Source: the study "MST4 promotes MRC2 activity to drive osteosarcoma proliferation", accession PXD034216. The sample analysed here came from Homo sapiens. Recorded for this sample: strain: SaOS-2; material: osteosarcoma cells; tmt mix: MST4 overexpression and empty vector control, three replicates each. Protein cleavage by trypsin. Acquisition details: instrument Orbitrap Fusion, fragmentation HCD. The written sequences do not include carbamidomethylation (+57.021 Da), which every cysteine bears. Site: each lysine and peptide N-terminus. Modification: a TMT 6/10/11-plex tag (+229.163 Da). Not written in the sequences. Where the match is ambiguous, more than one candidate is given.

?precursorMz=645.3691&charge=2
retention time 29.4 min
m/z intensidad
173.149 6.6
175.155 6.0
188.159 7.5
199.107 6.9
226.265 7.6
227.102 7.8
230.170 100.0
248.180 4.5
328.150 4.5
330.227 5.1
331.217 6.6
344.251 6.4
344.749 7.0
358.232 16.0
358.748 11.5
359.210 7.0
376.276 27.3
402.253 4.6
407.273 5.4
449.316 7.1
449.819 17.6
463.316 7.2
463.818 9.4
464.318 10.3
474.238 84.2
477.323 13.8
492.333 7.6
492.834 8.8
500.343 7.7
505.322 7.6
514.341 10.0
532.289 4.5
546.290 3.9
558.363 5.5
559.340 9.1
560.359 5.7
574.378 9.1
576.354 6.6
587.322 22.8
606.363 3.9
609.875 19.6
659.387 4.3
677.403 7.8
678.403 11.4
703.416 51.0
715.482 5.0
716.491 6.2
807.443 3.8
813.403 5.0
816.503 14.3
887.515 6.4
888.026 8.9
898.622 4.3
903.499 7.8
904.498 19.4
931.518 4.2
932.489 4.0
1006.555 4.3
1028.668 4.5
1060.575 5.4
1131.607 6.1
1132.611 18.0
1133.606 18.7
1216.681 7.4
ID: EDIPETK (confidence 0.99)
Mods: only the fixed ones
Error: -3.4 ppm
Explained intensity: 45%
Bonds covered: 6 of 6
Protein: N-myc-interactor (NMI, Q13287)
Species: Homo sapiens
Neutral mass: 1288.724 Da
Order taken from the database: none
Matched peaks: 230.17 (intact tag), 474.24 (b2), 703.42 (y4), 376.28 (y1), 587.32 (b3), 816.50 (y5), 477.32 (y2), 359.21 (b1), 331.22 (a1), 328.15 (internal PET), 931.52 (y6), 606.36 (y3)